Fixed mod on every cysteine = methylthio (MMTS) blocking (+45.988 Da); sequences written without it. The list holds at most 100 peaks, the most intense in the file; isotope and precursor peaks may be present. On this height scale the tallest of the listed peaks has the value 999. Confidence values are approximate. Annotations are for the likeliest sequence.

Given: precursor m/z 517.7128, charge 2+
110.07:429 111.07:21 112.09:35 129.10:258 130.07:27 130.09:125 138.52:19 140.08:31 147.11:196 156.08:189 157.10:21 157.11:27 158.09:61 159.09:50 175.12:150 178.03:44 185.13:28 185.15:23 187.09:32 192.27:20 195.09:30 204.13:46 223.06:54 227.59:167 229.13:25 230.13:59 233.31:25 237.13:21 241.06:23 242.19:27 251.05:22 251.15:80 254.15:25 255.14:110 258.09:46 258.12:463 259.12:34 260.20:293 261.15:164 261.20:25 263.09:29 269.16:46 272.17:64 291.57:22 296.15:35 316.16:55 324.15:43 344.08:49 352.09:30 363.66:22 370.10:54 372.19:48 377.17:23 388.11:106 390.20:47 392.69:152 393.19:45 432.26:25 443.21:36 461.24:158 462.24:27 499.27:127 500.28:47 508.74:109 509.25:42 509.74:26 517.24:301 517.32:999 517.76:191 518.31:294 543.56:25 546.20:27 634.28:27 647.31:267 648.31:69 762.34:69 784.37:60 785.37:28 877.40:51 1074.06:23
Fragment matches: 147.11 -> y_1 +K, 204.13 -> y_2 +G, 261.15 -> y_3 +G, 390.20 -> y_4 +E, 461.24 -> y_5 +A, 647.31 -> y_6 +W, 784.37 -> y_7 +H, 392.69 -> y_7^2, 443.21 -> y_8^2 +T, 251.05 -> b_2 +CT, 388.11 -> b_3 +H, 129.10 -> y_1-18, 130.09 -> y_1-17, 372.19 -> y_4-18, 187.09 -> y_4-17^2, 370.10 -> b_3-18, 223.06 -> a_2, 110.07 -> imm(H), 159.09 -> imm(W), 111.07 -> imm(H) 13C, 393.19 -> y_7^2 13C, 462.24 -> y_5 13C, 648.31 -> y_6 13C
Possible sequences: {"CTHWAEGGK": "99%"}
PTMs: only the fixed ones
Chemical formula: C43H63N13O13S2
Theoretical neutral mass: 1033.4110 Da
Explained intensity: 33%
Backbone bonds with an ion: 8 of 8
Species: Homo sapiens
Measured neutral mass: 1033.411 Da
Order not fixed by the main ion series: none

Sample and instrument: Origin (species): Homo sapiens. Conditions of this sample: strain: HEK293T; material: whole-cell lysate; extract: none (whole-cell digest); pool: Control-PEROXO and HA-PEROXO cells combined, high pH fractionated. The digestion used trypsin. Instrument of acquisition: Q Exactive HF-X.